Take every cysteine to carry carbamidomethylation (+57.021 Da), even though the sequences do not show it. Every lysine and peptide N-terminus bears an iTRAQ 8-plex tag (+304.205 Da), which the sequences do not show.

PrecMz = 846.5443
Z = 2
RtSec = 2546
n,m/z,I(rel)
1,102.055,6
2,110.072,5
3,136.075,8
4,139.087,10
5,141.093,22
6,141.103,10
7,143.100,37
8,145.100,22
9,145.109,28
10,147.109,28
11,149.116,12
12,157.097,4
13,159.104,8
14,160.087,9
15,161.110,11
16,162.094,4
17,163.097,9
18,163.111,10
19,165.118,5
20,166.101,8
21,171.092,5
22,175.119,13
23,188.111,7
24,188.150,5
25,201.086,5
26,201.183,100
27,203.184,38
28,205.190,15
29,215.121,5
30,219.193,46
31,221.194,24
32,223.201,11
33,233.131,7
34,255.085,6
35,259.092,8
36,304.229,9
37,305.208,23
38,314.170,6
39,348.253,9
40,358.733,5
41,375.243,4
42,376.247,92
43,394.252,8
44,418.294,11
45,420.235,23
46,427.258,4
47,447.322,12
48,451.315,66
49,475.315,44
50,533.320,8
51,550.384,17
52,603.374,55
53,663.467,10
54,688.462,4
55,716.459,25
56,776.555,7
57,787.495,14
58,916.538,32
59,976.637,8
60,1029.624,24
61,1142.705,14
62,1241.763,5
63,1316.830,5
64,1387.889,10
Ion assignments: 451.315 = y1, 550.384 = y2, 663.467 = y3, 776.555 = y4, 976.637 = y6, 1316.830 = y9, 376.247 = b1, 475.315 = b2, 603.374 = b3, 716.459 = b4, 787.495 = b5, 916.538 = b6, 1029.624 = b7, 1142.705 = b8, 1241.763 = b9, 348.253 = a1, 447.322 = a2, 688.462 = a4, 314.170 = int. IAE, 102.055 = Imm-E, 305.208 = tag ion
Shortlist:
1) AVQIAELLVK (confident, 99%)
Molecular formula: C64[13C]14H138N18[15N]2O20
Intensity explained: 43%
Neutral mass: 1691.074 Da
Cleavage: one end was not made by the enzyme

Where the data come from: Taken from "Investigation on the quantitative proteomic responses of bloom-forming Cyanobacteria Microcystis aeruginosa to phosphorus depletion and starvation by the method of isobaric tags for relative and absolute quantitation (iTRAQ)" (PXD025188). The analysed material came from Microcystis aeruginosa. Recorded for this sample: strain: FACHB-905; material: cells; medium: BG-11 with varied phosphorus; time: 7 days; mixed conditions: phosphorus 5.4 mg/L (2 replicates), 0.054 mg/L (3 replicates), 0 mg/L (3 replicates); fraction: SCX fraction 5. Peptides were produced with trypsin as the protease. Instrument = Q Exactive HF; fragmentation = HCD.